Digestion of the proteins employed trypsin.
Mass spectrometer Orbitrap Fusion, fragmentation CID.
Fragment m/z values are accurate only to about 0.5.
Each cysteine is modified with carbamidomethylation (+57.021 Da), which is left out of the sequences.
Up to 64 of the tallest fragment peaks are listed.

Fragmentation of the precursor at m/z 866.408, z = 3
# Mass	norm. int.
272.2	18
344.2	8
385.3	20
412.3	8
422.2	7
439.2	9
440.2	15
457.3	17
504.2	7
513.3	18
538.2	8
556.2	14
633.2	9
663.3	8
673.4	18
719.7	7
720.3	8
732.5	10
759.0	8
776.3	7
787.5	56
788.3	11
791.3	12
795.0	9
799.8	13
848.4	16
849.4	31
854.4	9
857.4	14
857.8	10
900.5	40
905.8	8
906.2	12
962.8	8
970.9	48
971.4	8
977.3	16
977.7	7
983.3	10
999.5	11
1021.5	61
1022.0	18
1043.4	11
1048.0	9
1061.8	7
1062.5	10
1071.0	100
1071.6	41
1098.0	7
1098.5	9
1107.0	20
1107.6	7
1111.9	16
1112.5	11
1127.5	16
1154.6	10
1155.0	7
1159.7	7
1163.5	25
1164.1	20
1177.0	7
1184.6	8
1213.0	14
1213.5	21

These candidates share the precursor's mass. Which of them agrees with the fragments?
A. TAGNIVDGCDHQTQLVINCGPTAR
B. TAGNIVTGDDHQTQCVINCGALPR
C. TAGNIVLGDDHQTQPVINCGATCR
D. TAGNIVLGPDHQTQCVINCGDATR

B, namely TAGNIVTGDDHQTQCVINCGALPR. Matches among the b and y ions: 9 for A, 27 for B, 8 for C and 10 for D.

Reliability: almost certain, 99%
Assigned peaks:
mz,ion
1071.0,y19++
1021.5,y18++
787.5,y7
970.9,y17++
900.5,y8
849.4,b16++
1163.5,b22++
1213.5,y22++
1107.0,b21++
385.3,y3
272.2,y2
673.4,y6
513.3,y5
457.3,b5
1127.5,y20++
440.2,b5-NH3
556.2,b6
799.8,b15++
906.2,b17++
788.3,y7 isotope
999.5,y9
1154.6,b22-H2O++
439.2,b5-H2O or y4-NH3
344.2,b4
759.0,y13++
1184.6,y21++
1159.7,y10
1098.0,b21-H2O++